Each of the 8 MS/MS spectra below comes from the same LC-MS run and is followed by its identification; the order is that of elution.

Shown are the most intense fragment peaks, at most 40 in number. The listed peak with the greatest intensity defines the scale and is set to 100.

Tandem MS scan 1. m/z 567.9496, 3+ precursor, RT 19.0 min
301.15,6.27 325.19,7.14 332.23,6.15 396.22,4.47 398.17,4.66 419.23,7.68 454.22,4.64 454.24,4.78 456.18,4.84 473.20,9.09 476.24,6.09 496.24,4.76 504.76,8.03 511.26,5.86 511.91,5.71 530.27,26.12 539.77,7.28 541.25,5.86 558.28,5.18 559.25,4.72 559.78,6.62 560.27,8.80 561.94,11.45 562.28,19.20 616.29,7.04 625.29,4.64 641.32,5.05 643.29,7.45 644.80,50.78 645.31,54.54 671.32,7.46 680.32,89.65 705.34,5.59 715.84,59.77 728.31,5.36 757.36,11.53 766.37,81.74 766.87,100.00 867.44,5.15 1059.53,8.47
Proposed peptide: GITAAGGDPEKEEDGKK 99%
Monoisotopic mass: 1700.8217 Da; Precursor error: +3.1 ppm; Neutral mass: 1700.827 Da
Annotated peaks: {"301.15": "internal DGK", "325.19": "b(4)-18", "332.23": "y(3)", "396.22": "b(5)-18", "530.27": "y(9)(2+)", "561.94": "p-18(3+)", "562.28": "p-17(3+)", "616.29": "y(11)(2+)", "625.29": "b(8)-18", "644.80": "y(12)(2+)", "645.31": "y(12)(2+)+i", "671.32": "y(13)-18(2+)", "680.32": "y(13)(2+)", "705.34": "y(6)", "715.84": "y(14)(2+)", "728.31": "internal PEKEED", "757.36": "y(15)-18(2+)", "766.37": "y(15)(2+)", "766.87": "y(15)(2+)+i", "1059.53": "y(9)"}

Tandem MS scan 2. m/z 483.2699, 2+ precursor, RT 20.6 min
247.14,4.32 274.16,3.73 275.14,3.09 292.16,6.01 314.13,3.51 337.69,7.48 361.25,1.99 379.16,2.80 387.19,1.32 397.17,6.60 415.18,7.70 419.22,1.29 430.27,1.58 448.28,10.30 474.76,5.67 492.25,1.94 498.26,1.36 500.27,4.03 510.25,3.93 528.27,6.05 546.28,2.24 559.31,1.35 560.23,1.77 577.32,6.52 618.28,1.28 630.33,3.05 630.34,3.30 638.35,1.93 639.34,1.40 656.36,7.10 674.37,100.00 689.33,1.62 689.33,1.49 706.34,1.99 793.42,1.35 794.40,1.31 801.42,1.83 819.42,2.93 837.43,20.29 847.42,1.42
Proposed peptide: KYPESTLK 99%
Monoisotopic mass: 964.5229 Da; Precursor error: +2.4 ppm; Neutral mass: 964.525 Da
Annotated peaks: {"274.16": "b(2)-18", "275.14": "b(2)-17", "292.16": "b(2)", "314.13": "internal PES", "337.69": "y(6)(2+)", "361.25": "y(3)", "415.18": "internal PEST", "419.22": "y(7)(2+)", "430.27": "y(4)-18", "448.28": "y(4)", "474.76": "p-17(2+)", "528.27": "internal PESTL", "559.31": "y(5)-18", "577.32": "y(5)", "656.36": "y(6)-18", "674.37": "y(6)", "706.34": "b(6)", "801.42": "b(7)-18", "819.42": "b(7)", "837.43": "y(7)"}

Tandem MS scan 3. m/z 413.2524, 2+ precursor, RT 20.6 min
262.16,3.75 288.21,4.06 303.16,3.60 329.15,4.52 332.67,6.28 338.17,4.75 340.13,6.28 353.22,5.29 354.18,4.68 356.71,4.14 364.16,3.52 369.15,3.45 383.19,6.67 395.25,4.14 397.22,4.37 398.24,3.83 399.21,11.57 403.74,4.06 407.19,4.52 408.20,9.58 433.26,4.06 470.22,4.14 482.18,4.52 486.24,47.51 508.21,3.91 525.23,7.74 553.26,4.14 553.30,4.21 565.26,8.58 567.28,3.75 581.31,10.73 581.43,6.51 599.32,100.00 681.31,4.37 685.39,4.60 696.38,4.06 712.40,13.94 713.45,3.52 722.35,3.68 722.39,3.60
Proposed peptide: IILSHSR 99%
Monoisotopic mass: 824.4868 Da; Precursor error: +4.1 ppm; Neutral mass: 824.490 Da
Annotated peaks: {"262.16": "y(2)", "356.71": "y(6)(2+)", "399.21": "y(3)", "486.24": "y(4)", "581.31": "y(5)-18", "599.32": "y(5)", "712.40": "y(6)"}

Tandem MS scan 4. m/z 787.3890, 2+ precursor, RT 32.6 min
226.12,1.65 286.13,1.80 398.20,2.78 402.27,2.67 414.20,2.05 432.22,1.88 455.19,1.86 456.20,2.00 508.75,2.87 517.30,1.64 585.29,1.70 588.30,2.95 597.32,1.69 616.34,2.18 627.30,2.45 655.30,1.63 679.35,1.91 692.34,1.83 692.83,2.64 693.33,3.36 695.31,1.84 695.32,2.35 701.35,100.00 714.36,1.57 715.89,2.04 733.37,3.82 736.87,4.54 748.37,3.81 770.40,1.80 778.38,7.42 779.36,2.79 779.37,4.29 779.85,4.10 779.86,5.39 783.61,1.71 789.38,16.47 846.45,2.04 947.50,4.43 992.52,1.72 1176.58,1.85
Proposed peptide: TAPGANDTLTDDAALK 99%
Monoisotopic mass: 1572.7631 Da; Precursor error: +0.2 ppm; Neutral mass: 1572.763 Da
Annotated peaks: {"226.12": "internal APG", "398.20": "b(5)", "402.27": "y(4)", "455.19": "internal PGAND", "517.30": "y(5)", "692.34": "y(14)-18(2+)", "692.83": "y(14)-17(2+)", "693.33": "y(14)-17(2+)+i", "701.35": "y(14)(2+)", "733.37": "y(7)", "736.87": "y(15)(2+)", "778.38": "p-18(2+)", "846.45": "y(8)", "947.50": "y(9)", "1176.58": "y(11)"}

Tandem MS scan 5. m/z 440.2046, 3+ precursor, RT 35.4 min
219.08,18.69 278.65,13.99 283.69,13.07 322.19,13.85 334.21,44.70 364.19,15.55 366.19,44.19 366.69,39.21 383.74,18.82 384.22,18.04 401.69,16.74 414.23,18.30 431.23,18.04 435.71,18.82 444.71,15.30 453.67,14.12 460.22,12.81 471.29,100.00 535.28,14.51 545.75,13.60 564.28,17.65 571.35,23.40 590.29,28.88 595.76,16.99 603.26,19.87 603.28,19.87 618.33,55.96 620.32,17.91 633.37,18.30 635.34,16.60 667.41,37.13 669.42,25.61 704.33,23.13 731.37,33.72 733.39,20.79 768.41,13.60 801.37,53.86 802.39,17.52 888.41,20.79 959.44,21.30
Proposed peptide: IDMASPNMHFR 99%
Monoisotopic mass: 1317.5958 Da; Precursor error: -2.9 ppm; Neutral mass: 1317.592 Da
Annotated peaks: {"322.19": "y(2)", "435.71": "y(7)-18(2+)", "444.71": "y(7)(2+)", "545.75": "y(9)(2+)", "590.29": "y(4)", "603.26": "y(10)(2+)", "704.33": "y(5)", "888.41": "y(7)", "959.44": "y(8)"}

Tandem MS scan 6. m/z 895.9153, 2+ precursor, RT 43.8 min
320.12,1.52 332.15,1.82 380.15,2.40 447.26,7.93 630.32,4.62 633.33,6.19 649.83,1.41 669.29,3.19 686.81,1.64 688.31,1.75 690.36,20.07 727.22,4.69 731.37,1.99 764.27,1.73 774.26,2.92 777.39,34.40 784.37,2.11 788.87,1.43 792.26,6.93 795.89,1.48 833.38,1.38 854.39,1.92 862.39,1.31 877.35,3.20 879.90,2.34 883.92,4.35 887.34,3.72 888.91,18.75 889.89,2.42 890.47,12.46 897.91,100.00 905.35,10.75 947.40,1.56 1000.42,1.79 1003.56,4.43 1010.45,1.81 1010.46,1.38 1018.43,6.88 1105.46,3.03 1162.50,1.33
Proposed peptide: FGDSYVLDYTPAESAR 90%
Monoisotopic mass: 1789.8159 Da; Precursor error: +0.1 ppm; Neutral mass: 1789.816 Da
Annotated peaks: {"320.12": "b(3)", "630.32": "y(6)", "669.29": "b(6)", "731.37": "y(7)"}

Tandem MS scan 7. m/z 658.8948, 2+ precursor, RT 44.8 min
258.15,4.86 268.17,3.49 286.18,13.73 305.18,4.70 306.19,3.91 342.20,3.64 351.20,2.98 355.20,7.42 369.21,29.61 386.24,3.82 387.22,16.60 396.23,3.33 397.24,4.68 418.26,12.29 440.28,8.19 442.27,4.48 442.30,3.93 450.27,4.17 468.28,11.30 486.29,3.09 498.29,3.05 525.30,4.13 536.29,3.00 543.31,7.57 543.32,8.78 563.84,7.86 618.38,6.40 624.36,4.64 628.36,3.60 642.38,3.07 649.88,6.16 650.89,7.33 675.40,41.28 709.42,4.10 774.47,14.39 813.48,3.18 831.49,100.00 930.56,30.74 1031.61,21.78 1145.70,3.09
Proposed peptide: TALTVGVGTVLSAK 99%
Monoisotopic mass: 1315.7711 Da; Precursor error: +3.0 ppm; Neutral mass: 1315.775 Da
Annotated peaks: {"286.18": "b(3)", "305.18": "y(3)", "369.21": "b(4)-18", "387.22": "b(4)", "418.26": "y(4)", "468.28": "b(5)-18", "486.29": "b(5)", "525.30": "b(6)-18", "543.31": "b(6)", "563.84": "y(12)-18(2+)", "618.38": "y(6)", "624.36": "b(7)-18", "642.38": "b(7)", "649.88": "p-18(2+)", "675.40": "y(7)", "774.47": "y(8)", "813.48": "y(9)-18", "831.49": "y(9)", "930.56": "y(10)", "1031.61": "y(11)"}

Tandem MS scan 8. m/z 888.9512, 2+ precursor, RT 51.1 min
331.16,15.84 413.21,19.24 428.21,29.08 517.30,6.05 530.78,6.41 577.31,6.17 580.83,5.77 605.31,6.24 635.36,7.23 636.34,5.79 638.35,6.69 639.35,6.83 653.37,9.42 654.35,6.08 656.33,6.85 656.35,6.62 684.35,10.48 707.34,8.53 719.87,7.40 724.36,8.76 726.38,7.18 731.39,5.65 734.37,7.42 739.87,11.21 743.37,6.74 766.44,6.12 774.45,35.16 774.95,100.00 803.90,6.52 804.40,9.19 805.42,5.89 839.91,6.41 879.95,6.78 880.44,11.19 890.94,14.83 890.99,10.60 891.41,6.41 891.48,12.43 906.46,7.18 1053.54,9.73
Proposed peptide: VAQNPDVFTDIMIASR 90%
Monoisotopic mass: 1775.8876 Da; Precursor error: +0.1 ppm; Neutral mass: 1775.888 Da
Annotated peaks: {"413.21": "b(4)", "577.31": "y(5)", "707.34": "b(7)-17", "724.36": "b(7)", "739.87": "y(13)(2+)", "803.90": "y(14)(2+)", "804.40": "y(14)(2+)+i", "805.42": "y(7)", "879.95": "p-18(2+)", "880.44": "p-17(2+)", "906.46": "y(8)", "1053.54": "y(9)"}

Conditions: Taxon: Phocaeicola dorei CL02T00C15. Recorded for this sample: strain: CL02T00C15; medium: SAB+ broth. Cleavage enzyme: trypsin. What were the spectra measured on? timsTOF Pro.